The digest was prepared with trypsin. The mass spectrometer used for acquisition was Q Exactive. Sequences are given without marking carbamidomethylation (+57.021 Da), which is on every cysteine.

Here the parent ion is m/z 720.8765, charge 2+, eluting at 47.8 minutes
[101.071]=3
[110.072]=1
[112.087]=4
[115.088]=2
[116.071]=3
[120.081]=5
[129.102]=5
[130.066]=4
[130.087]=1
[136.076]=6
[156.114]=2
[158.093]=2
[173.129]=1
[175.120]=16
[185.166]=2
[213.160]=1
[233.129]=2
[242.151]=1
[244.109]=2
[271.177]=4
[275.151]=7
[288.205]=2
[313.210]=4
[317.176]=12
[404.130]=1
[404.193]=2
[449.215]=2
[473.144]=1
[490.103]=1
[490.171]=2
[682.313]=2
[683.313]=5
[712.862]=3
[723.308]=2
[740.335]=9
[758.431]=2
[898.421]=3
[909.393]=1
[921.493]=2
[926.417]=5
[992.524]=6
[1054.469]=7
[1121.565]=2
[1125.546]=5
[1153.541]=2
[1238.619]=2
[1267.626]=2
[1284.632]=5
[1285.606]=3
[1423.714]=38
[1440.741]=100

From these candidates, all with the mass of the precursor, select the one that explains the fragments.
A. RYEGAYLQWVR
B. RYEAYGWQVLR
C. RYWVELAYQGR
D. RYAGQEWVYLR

Pick B, RYEAYGWQVLR. Matched b and y ions: 6 for A, 13 for B, 3 for C and 5 for D.

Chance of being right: 99%
Peak annotations:
- 101.071: immonium Q
- 112.087: immonium R-NH3
- 136.076: immonium Y
- 158.093: y(1)-NH3
- 175.120: y(1)
- 271.177: y(2)-NH3
- 288.205: y(2)
- 449.215: b(3)
- 683.313: b(5)
- 723.308: b(6)-NH3
- 740.335: b(6)
- 758.431: y(6)
- 898.421: a(7)
- 909.393: b(7)-NH3
- 921.493: y(7)
- 926.417: b(7)
- 992.524: y(8)
- 1054.469: b(8)
- 1121.565: y(9)
- 1125.546: a(9)
- 1153.541: b(9)
- 1267.626: y(10)-NH3
- 1284.632: y(10)
- 1440.741: prec